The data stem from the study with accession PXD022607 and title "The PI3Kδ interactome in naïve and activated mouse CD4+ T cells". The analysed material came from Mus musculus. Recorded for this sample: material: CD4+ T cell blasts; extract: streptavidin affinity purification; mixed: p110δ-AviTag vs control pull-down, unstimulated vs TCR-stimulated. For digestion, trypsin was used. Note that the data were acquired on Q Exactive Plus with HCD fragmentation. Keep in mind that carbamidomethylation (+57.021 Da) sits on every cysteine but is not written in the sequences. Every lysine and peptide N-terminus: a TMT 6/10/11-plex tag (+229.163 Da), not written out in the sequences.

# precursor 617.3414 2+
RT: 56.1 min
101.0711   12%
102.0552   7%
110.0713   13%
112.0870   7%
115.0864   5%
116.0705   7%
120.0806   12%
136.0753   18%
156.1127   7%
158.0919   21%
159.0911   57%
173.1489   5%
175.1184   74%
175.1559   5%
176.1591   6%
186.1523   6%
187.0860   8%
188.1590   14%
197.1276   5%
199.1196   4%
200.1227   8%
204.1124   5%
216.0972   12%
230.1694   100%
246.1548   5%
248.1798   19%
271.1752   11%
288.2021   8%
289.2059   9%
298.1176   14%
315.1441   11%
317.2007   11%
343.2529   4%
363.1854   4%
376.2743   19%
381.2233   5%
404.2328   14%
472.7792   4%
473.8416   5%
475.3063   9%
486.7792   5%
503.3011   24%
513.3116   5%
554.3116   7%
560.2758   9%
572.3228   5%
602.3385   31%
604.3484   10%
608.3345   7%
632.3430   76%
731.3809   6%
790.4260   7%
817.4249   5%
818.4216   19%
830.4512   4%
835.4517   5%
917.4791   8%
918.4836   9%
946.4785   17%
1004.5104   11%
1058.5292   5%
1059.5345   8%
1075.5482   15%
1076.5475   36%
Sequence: SSVEWQIR, 0.99
Modified residues: only the fixed ones
Molecular formula: C52[13C]4H89N14[15N]O16
Intensity explained: 63%
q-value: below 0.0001
Source protein: Argininosuccinate lyase (Asl, Q91YI0)
Protein positions: 446-453
Organism: Mus musculus
Explained peaks: 175.12 y1, 288.20 y2, 602.34 y4, 731.38 y5, 830.45 y6, 917.48 y7, 317.20 b1, 404.23 b2, 503.30 b3, 632.34 b4, 818.42 b5, 946.48 b6, 158.09 y1-NH3, 271.18 y2-NH3, 289.21 a1, 475.31 a3, 604.35 a4, 790.43 a5, 918.48 a6, 608.33 prec-H2O++, 315.14 int(WQ), 101.07 imm(Q), 102.06 imm(E), 112.09 imm(R-NH3), 159.09 imm(W), 230.17 whole tag